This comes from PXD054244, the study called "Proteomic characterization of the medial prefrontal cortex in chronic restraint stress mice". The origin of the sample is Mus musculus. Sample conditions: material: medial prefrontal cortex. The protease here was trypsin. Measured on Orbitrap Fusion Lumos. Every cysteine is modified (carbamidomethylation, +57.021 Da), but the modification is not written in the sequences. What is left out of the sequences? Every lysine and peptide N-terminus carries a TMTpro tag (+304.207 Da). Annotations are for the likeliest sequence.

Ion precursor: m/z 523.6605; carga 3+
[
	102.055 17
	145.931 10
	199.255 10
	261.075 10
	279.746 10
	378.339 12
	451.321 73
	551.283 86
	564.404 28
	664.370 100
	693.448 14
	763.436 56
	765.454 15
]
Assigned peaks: {"imm. E": 102.055, "y1": 451.321, "b2": 551.283, "y2": 564.404, "b3": 664.370, "y3": 693.448, "b4": 763.436}
What it could be: {"MDLVLELK": 0.99}
PTMs: only the fixed ones; Formula: C59[13C]14H127N11[15N]4O19S; Calculated monoisotopic mass: 1567.9504 Da; Precursor error: +5.9 ppm; Backbone bonds with an ion: 6 of 7; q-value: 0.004; Taxon: Mus musculus